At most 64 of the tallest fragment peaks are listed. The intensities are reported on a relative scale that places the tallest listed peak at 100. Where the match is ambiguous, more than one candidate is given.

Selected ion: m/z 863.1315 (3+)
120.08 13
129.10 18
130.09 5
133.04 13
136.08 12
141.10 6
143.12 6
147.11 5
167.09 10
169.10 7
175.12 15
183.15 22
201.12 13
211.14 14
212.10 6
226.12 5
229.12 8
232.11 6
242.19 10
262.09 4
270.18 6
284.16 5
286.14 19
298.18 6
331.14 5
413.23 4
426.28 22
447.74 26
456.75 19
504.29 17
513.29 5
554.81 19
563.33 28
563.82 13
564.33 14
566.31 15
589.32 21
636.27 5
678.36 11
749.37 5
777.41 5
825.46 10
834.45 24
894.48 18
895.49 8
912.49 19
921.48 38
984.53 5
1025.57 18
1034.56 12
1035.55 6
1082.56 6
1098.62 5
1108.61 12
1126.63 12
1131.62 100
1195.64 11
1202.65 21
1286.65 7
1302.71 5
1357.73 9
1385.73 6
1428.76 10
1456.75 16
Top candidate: [+57.0215]-VLRPGSSASLTC[+57.0215]VAPLSGVDFQLR
Chance of being right: 0.70
Measured neutral mass: 2586.373 Da
Assigned peaks:
120.08 13 immonium F
129.10 18 a1
130.09 5 unassigned
133.04 13 immonium C(cam)
136.08 12 unassigned
141.10 6 internal AP-CO
143.12 6 unassigned
147.11 5 unassigned
167.09 10 unassigned
169.10 7 internal AP
175.12 15 y1
183.15 22 internal PL-CO
201.12 13 internal SL
211.14 14 internal PL
212.10 6 unassigned
226.12 5 unassigned
229.12 8 unassigned
232.11 6 unassigned
242.19 10 a2
262.09 4 internal TC[+57.0215]
270.18 6 b2
284.16 5 unassigned
286.14 19 unassigned
298.18 6 internal PLS
331.14 5 internal C[+57.0215]VA
413.23 4 b8++
426.28 22 b3
447.74 26 b9-H2O++
456.75 19 b9++
504.29 17 b10-H2O++
513.29 5 b10++
554.81 19 b11-H2O++
563.33 28 y4
563.82 13 b11++
564.33 14 unassigned
566.31 15 y10++
589.32 21 unassigned
636.27 5 unassigned
678.36 11 y5
749.37 5 unassigned
777.41 5 y6
825.46 10 b8
834.45 24 y7
894.48 18 b9-H2O
895.49 8 unassigned
912.49 19 b9
921.48 38 y8
984.53 5 unassigned
1025.57 18 b10
1034.56 12 y9
1035.55 6 unassigned
1082.56 6 unassigned
1098.62 5 unassigned
1108.61 12 b11-H2O
1126.63 12 b11
1131.62 100 y10
1195.64 11 unassigned
1202.65 21 y11
1286.65 7 b12
1302.71 5 unassigned
1357.73 9 a13
1385.73 6 b13
1428.76 10 a14
1456.75 16 b14

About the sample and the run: The peptides come from proteins digested with trypsin. The fragmentation method was HCD, and the measurements were made on Q Exactive HF.